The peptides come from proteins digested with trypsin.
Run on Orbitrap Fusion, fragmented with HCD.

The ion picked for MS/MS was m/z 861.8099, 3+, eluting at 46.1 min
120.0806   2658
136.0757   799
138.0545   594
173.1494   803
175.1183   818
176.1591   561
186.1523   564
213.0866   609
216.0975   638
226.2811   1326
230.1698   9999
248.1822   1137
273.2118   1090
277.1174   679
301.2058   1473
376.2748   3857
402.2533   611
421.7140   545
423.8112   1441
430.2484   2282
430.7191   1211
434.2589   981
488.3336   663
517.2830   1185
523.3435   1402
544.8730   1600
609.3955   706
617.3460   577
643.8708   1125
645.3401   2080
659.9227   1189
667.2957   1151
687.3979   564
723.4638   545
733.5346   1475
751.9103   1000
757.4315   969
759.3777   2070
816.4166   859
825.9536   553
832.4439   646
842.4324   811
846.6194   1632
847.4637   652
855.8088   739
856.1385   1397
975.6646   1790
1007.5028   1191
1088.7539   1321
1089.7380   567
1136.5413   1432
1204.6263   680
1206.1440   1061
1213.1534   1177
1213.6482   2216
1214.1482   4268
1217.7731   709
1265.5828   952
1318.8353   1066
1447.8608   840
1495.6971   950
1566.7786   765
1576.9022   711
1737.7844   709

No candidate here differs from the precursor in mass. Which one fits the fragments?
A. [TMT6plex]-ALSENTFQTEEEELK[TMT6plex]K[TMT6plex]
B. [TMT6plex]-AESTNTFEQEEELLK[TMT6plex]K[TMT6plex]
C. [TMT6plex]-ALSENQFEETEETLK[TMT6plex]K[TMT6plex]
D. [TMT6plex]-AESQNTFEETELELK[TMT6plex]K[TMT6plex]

D, peptide [TMT6plex]-AESQNTFEETELELK[TMT6plex]K[TMT6plex].

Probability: 0.99
Identified fragments: y1 (376.2748), y2 (733.5346), y3 (846.6194), y3++ (423.8112), y4 (975.6646), y4++ (488.3336), y5 (1088.7539), y5++ (544.8730), y6 (1217.7731), y6++ (609.3955), y7 (1318.8353), y7++ (659.9227), y8 (1447.8608), y9 (1576.9022), b1 (301.2058), b2 (430.2484), b3 (517.2830), b4 (645.3401), b5 (759.3777), b7 (1007.5028), b8 (1136.5413), b9 (1265.5828), b11 (1495.6971), b13 (1737.7844), b6-H2O (842.4324), a1 (273.2118), a2 (402.2533), a4 (617.3460), p-H2O+++ (855.8088), p-NH3+++ (856.1385), int(SQ) (216.0975), int(FE) (277.1174), Imm-F (120.0806), whole tag (230.1698)